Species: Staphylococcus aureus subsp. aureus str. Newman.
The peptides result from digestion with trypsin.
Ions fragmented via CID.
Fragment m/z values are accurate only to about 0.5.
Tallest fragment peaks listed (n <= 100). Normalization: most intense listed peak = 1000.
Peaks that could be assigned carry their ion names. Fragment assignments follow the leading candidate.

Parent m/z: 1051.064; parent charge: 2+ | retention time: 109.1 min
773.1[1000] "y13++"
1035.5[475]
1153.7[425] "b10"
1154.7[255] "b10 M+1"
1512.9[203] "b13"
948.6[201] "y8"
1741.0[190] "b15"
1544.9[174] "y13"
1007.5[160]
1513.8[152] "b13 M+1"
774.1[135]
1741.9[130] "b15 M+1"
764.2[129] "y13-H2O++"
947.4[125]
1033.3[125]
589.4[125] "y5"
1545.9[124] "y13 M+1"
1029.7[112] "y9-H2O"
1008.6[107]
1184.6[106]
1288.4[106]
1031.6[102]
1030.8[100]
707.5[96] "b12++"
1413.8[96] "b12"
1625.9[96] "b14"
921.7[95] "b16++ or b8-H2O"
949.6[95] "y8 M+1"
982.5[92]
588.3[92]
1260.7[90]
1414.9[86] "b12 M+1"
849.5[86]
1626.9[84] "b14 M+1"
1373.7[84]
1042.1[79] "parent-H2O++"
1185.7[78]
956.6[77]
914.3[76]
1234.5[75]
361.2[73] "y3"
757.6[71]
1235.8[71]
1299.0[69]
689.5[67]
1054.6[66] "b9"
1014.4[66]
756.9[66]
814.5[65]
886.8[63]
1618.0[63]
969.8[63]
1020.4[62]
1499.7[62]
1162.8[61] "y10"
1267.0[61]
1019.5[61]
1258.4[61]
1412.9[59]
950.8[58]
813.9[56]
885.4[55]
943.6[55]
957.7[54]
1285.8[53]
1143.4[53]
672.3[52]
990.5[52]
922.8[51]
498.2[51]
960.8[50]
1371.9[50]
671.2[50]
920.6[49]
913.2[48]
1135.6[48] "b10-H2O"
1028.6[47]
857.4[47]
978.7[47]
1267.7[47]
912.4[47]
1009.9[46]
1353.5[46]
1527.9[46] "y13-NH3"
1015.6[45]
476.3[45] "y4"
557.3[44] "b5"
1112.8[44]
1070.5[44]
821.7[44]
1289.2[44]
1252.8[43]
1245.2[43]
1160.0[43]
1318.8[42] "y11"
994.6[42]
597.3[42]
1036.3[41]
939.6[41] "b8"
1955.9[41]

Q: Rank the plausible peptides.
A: LSQIDPERDVPYVLDTIK (near certain)

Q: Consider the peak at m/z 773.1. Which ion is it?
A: m/z 773.1 is identified as y13++, representing the last 13 residues (PERDVPYVLDTIK), charge 2+.

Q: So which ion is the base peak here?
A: The peak at m/z 773.1 belongs to y13++, i.e. the last 13 residues (PERDVPYVLDTIK), charge 2+.

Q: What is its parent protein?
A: Uroporphyrinogen decarboxylase (hemE, A6QI15), residues 111 to 128.

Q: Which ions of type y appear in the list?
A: y3, y4, y5, y8, y10, y11 and y13.